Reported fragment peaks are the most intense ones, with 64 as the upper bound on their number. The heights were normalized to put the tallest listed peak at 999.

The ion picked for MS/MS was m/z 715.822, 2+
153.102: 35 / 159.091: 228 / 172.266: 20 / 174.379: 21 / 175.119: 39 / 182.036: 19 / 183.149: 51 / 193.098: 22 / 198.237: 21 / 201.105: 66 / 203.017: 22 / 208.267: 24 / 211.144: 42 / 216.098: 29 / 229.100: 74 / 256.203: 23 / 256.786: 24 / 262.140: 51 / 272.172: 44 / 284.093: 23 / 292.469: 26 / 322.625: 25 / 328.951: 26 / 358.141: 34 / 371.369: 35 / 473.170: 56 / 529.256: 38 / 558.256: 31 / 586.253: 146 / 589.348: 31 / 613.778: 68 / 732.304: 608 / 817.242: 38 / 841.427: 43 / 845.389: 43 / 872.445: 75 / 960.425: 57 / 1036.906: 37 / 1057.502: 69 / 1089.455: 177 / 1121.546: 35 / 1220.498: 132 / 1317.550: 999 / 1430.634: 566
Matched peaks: [(262.140, "y2"), (732.304, "y6"), (845.389, "y7"), (1089.455, "y9"), (1220.498, "y10"), (1317.550, "y11"), (211.144, "b2"), (586.253, "b5"), (358.141, "y6-NH3++"), (183.149, "a2"), (558.256, "a5"), (1430.634, "parent"), (201.105, "int(PM-CO)"), (229.100, "int(PM)"), (473.170, "int(PMED)")]
Rank 1: IPMEDIPEDEDK
Chance of being right: 99%
Modified residues: none
Calculated mass: 1429.6283 Da
Explained intensity: 72%
Backbone bonds with an ion: 6 of 11
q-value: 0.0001
Protein: 1-acyl-sn-glycerol-3-phosphate acyltransferase delta (Agpat4, Q8K4X7)
Protein's organism: Mus musculus

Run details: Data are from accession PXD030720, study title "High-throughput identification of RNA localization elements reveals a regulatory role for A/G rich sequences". Source organism: Mus musculus. Experimental condition: material: RNA pull-down eluate from differentiated neuronal cell lysate; extract: desthiobiotinylated RNA affinity purification. Enzymatic digestion was performed using trypsin. Note that the instrument was Q Exactive HF. Charge deconvolution was applied to those fragments whose charge was readable.